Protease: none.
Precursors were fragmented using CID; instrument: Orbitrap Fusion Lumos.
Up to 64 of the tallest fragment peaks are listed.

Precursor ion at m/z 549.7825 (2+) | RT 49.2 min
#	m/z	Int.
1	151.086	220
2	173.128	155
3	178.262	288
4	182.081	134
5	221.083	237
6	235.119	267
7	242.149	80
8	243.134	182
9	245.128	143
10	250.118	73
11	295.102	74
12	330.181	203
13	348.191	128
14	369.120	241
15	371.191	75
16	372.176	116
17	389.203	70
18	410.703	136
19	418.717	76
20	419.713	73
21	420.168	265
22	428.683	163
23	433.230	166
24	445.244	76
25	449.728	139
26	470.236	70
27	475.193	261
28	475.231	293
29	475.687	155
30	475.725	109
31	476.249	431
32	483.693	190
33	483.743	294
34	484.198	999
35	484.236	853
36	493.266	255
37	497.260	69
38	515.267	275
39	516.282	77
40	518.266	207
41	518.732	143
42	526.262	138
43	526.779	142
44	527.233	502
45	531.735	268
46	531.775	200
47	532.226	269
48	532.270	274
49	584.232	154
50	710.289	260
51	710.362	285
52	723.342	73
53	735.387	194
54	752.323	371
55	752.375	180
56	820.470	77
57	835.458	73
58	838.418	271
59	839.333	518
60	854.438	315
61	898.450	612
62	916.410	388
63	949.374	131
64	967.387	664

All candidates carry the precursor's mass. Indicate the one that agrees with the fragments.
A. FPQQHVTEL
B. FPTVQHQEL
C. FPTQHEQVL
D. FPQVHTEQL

Choice B, FPTVQHQEL.

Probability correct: 99%
Assigned peaks: y2-H2O+ = 243.134, b2+ = 245.128, y3-H2O+ = 371.191, y3-NH3+ = 372.176, y3+ = 389.203, y7-H2O++ = 418.717, b7++ = 419.713, b4+ = 445.244, b8-H2O++ = 475.231, b8-NH3++ = 475.725, y8++ = 476.249, b8++ = 484.236, y4+ = 526.262, b6+ = 710.362, b7+ = 838.418, y7+ = 854.438